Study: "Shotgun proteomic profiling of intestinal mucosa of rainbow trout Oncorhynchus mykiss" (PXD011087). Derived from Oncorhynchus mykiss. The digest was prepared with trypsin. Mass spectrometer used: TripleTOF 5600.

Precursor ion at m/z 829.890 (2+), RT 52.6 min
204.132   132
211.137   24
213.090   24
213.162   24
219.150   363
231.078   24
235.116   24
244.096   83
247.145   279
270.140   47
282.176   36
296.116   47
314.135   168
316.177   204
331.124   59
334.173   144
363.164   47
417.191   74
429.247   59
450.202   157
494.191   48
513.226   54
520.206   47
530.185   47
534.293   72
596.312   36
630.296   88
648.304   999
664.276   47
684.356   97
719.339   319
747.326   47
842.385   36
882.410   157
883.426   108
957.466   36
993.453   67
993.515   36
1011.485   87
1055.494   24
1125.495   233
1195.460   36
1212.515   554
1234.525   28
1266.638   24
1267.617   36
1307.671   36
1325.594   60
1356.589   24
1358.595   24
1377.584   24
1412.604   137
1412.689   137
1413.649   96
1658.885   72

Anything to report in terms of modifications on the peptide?
Negative.

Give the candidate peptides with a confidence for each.
FVSISDQYAPTDMGK - 99%

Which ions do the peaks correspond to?
y2+ 204.132
y4+ 450.202
y6+ 648.304
y7+ 719.339
y8+ 882.410
y10+ 1125.495
y11+ 1212.515
y12+ 1325.594
b2+ 247.145
b3+ 334.173
b5+ 534.293
b9+ 1011.485
y6-H2O+ 630.296
b4-H2O+ 429.247
b9-H2O+ 993.453
a2+ 219.150
int PTD 314.135
int SDQ 331.124
int QYA 363.164
int SDQY 494.191